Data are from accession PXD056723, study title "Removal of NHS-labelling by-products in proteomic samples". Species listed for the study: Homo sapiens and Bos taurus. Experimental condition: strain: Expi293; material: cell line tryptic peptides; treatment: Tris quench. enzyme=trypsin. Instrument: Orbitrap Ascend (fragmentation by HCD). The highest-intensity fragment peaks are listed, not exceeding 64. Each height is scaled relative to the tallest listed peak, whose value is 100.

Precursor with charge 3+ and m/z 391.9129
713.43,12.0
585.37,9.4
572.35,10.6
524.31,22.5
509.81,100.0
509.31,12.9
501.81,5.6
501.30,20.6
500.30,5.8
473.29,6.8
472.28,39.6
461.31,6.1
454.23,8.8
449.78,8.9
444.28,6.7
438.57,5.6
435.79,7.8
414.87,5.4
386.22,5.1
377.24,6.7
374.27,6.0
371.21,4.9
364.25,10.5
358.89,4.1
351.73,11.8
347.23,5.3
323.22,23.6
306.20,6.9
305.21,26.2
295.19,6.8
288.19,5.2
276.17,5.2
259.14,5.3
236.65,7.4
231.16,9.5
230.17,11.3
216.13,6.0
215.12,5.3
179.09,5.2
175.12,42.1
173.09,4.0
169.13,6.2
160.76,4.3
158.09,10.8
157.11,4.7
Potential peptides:
  [+304.2071]-RQLPVTR 98%
Elemental formula: C45[13C]7H93N15[15N]2O13; Theoretical neutral mass: 1172.7314 Da; Error: -12.4 ppm; Cleavages seen: 5 of 6; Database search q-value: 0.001; Precursor neutral mass: 1172.717 Da
Labelled peaks: 175.12 is y1; 472.28 is y4; 305.21 is whole tag; 713.43 is y6; 351.73 is b3²⁺; 158.09 is y1-NH3; 572.35 is b2-NH3; 231.16 is b1²⁺; 585.37 is y5; 449.78 is b5²⁺; 236.65 is y4²⁺; 295.19 is b2²⁺; 461.31 is b1; 500.30 is b6²⁺; 259.14 is y2-NH3; 276.17 is y2; 157.11 is y1-H2O